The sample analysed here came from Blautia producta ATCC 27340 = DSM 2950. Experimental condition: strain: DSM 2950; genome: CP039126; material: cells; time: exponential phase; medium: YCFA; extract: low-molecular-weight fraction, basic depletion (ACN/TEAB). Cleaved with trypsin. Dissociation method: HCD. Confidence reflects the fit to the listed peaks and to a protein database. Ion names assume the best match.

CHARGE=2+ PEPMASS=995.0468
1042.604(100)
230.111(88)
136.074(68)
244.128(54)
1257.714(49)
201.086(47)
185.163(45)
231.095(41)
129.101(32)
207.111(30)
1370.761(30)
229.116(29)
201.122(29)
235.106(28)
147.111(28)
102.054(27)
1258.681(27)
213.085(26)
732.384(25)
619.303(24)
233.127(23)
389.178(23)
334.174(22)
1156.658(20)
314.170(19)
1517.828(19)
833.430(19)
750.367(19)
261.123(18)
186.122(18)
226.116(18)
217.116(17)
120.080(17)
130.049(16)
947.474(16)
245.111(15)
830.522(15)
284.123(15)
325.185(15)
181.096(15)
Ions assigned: 147.111 (y1+ +K) | 830.522 (y8+) | 1042.604 (y10+ +PD) | 1156.658 (y11+ +N) | 1257.714 (y12+ +T) | 1370.761 (y13+ +I) | 1517.828 (y14+ +F) | 244.128 (b2+ +DK) | 619.303 (b5+ +VEF) | 732.384 (b6+ +I) | 833.430 (b7+ +T) | 947.474 (b8+ +N) | 129.101 (y1-H2O+) | 226.116 (b2-H2O+) | 325.185 (b3-H2O+) | 750.367 (b14-H2O++) | 102.054 (imm(E)) | 120.080 (imm(F))
Candidate: DKVEFITNPDGTISVLIK (0.90)
Species: Blautia producta; Measured neutral mass: 1988.079 Da